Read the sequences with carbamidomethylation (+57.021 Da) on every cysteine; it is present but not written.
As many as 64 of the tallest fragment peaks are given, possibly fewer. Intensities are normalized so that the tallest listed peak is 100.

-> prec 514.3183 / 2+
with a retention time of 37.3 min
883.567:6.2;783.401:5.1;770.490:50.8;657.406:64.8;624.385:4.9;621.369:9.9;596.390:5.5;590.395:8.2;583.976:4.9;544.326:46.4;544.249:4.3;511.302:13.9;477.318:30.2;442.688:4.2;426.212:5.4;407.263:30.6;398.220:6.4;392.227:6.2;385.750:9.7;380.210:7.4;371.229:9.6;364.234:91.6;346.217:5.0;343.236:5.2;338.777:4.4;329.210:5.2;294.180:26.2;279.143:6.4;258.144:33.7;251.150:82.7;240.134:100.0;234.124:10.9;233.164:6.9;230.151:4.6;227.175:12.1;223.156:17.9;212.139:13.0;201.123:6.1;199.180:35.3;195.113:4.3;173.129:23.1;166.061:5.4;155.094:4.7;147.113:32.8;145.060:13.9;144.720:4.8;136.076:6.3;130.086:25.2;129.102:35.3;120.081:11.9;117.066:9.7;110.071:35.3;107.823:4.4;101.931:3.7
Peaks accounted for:
240.134,b3-H2O
364.234,int. IIH
251.150,int. IH
657.406,y5
770.490,y6
544.326,y4
129.102,y1-H2O
110.071,imm H
199.180,int. LI-CO
258.144,b3
147.113,y1
407.263,y3
477.318,int. LIIH
294.180,y2
130.086,y1-NH3
173.129,int. SL-CO
223.156,int. IH-CO
511.302,int. IHLF
145.060,b2
227.175,int. LI
120.081,imm F
621.369,b6
385.750,y6^2+
117.066,a2
371.229,b4
398.220,int. HLF
883.567,y7
201.123,int. SL
329.210,y5^2+
343.236,a4
230.151,a3
Proposed peptide: GSLIIHLFK
P(correct): 0.99
Mods: none
Molecular formula: C50H82N12O11
Monoisotopic mass: 1026.6226 Da
Explained intensity: 87%
Backbone bonds with an ion: 7 of 8
Protein: Venom factor isoform X1 (LOC106592053, A0ABM3DZ83)
Position in protein: 1548-1556
Species: Salmo salar
Measured neutral mass: 1026.622 Da
Order taken from the database: G1-S2

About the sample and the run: The analysed material came from Salmo salar. The sample: material: blood serum. Proteolysis was carried out with trypsin. Instrument: Q Exactive, HCD.